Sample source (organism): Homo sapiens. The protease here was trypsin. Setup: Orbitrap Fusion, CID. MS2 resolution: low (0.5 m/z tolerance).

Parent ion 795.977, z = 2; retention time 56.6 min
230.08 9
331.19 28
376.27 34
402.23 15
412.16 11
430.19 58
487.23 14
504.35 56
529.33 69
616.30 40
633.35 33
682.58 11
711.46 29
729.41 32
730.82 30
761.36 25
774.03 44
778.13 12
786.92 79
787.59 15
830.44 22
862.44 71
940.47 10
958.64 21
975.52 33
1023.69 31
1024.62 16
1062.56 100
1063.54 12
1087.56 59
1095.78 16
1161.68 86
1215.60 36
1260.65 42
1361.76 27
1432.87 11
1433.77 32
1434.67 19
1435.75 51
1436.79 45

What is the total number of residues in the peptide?
The peptide is 10 residues long.

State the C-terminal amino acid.
K = lysine.

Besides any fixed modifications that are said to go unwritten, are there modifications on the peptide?
Yes, as follows: a TMT 6/10/11-plex tag on the N-terminus and a TMT 6/10/11-plex tag on K10.

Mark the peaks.
376.27 y1; 504.35 y2; 633.35 y3; 761.36 y4; 862.44 y5; 975.52 y6; 1062.56 y7; 1161.68 y8; 1260.65 y9; 331.19 b1; 430.19 b2; 529.33 b3; 616.30 b4; 729.41 b5; 830.44 b6; 958.64 b7; 1087.56 b8; 1215.60 b9; 487.23 y2-17; 412.16 b2-18; 711.46 b5-18; 940.47 b7-18; 402.23 a2; 786.92 precursor-18^2; 1063.54 y7 M+1

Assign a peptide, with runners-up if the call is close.
[TMT6plex]-TVVSLTQEQK[TMT6plex] - confident, 99%